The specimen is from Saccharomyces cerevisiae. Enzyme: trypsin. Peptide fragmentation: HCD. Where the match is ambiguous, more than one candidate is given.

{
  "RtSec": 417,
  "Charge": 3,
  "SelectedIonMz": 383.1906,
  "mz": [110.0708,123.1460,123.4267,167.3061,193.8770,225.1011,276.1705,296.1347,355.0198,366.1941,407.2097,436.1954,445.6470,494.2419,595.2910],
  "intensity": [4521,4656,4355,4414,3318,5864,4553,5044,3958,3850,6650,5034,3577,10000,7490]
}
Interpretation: SHASAVTSMTR (prob. 99%)
Modified residues: none
Calculated monoisotopic mass: 1146.5452 Da
Error: +4.2 ppm
Bonds covered: 6 of 10
Source protein: DNA-directed RNA polymerase, mitochondrial (RPO41, P13433)
Taxon: Saccharomyces cerevisiae
Observed mass: 1146.550 Da
Stretches of unproven order: S1-H2, S4-V6, T10-R11
Fragment ions: 276.1705 [y2]; 407.2097 [y3]; 494.2419 [y4]; 595.2910 [y5]; 225.1011 [b2]; 296.1347 [b3]; 436.1954 [b5-H2O]; 110.0708 [imm. H]